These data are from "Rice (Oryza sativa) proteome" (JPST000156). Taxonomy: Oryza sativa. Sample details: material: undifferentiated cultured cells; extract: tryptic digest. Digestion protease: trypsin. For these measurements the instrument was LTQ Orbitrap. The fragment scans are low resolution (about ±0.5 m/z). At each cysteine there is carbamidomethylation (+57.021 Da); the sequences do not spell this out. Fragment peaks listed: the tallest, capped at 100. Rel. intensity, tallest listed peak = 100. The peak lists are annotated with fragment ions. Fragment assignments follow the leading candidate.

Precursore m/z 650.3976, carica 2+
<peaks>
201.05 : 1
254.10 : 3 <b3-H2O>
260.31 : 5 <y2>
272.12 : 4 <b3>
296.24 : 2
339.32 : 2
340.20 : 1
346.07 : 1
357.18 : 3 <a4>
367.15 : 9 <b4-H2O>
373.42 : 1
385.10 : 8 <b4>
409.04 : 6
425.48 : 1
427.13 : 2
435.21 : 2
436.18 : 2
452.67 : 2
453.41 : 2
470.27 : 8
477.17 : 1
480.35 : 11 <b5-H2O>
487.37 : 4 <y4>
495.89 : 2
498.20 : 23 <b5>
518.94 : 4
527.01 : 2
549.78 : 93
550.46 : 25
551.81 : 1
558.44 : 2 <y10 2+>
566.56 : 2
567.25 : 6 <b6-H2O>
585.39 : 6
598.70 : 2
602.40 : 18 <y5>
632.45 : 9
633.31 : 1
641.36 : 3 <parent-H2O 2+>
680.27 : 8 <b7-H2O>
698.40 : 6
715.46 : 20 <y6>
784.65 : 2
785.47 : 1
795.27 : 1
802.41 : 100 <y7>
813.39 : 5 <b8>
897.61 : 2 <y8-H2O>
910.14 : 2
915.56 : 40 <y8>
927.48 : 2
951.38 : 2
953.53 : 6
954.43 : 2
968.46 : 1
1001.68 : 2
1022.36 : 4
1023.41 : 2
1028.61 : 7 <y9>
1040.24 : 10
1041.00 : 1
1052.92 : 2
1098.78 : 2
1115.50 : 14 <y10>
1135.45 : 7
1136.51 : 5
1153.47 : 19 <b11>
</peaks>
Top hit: LASLISLDNIIK (confident, 99%)
Modifications: none | Molecular formula: C59H106N14O18 | Error: -0.2 ppm | Intensity explained: 57% | Bonds covered: 9 of 11 | From protein: Kinesin-like protein KIN-14L (KIN14L, B9FS74) | Residues: 1095-1106 | Observed mass: 1298.781 Da